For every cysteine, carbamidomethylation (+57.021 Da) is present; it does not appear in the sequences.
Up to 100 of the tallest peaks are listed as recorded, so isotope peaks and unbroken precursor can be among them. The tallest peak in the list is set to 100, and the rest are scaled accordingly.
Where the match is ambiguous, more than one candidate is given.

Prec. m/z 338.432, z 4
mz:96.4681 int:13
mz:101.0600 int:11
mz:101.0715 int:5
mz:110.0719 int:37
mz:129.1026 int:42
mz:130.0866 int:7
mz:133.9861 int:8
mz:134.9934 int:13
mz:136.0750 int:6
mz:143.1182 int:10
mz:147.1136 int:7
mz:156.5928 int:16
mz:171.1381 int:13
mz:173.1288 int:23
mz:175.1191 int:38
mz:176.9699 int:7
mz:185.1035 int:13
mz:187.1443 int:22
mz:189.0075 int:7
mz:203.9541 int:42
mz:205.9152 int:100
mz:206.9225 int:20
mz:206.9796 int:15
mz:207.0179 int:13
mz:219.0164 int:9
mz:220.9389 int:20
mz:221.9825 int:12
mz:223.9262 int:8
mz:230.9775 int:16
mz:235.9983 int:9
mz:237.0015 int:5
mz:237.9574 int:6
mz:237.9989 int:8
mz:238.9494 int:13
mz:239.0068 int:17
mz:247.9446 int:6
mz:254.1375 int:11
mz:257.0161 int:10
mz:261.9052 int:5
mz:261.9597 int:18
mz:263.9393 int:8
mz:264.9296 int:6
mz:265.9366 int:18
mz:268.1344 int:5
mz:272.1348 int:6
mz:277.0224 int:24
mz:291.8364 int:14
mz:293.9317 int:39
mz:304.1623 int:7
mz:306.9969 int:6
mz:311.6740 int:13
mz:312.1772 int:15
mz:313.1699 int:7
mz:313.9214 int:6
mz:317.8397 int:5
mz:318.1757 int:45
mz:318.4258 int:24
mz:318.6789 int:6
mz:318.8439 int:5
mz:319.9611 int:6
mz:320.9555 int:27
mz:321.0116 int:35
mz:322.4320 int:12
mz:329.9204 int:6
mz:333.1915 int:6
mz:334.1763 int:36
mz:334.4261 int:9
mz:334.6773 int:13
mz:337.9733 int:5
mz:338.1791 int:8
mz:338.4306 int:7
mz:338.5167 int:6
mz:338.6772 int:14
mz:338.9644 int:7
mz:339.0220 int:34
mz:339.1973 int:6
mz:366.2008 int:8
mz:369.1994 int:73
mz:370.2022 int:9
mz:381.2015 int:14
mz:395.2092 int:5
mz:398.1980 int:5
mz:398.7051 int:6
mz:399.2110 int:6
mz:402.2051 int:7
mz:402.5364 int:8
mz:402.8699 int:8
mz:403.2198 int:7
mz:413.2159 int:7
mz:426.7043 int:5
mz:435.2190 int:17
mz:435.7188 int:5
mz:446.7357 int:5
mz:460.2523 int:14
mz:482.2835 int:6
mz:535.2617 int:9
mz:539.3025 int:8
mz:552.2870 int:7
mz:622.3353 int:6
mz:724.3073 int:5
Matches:
- KQGTHIM(ox)GIGHR - near certain, 99%
Modifications: oxidation on M7
Molecular formula: C56H95N21O16S
Calculated monoisotopic mass: 1349.6986 Da
Intensity explained: 25%
Backbone bonds with an ion: 7 of 11
Organism: Pristionchus pacificus
Neutral mass: 1349.699 Da
Peak identities: 175.1191 (y1), 312.1772 (y2), 156.5928 (y2++), 369.1994 (y3), 185.1035 (y3++), 482.2835 (y4), 539.3025 (y5), 552.2870 (b5), 333.1915 (b6++), 435.2190 (b8++), 535.2617 (b5-NH3), 268.1344 (b5-NH3++), 426.7043 (b8-NH3++), 322.4320 (p-CH4SO++++), 334.1763 (p-NH3++++), 338.4306 (p++++), 101.0715 (imm. Q), 110.0719 (imm. H), 334.4261 (p-NH3++++ isotope), 334.6773 (p-NH3++++ 2nd isotope), 370.2022 (y3 isotope), 435.7188 (b8++ isotope)

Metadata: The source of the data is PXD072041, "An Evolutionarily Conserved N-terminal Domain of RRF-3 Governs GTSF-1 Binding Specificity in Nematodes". Organisms in this study: Caenorhabditis briggsae and Pristionchus pacificus. The study tests whether the nematode GTSF-1 binds the RNA-dependent RNA polymerase RRF-3, rather than PIWI, across nematode species, and maps the binding domain. Immunoprecipitation with mass spectrometry of GTSF-1 from gravid adult lysates of C. briggsae and P. pacificus was compared with rabbit IgG control pull-downs or gtsf-1 deletion animals, with 4 biological replicates. Sample details: material: whole animals (gravid adults); genotype: wild type; treatment: IgG control (rabbit IgG); time: adult; extract: immunoprecipitation. enzyme=trypsin. Fragmentation by HCD; spectra measured on Q Exactive Plus.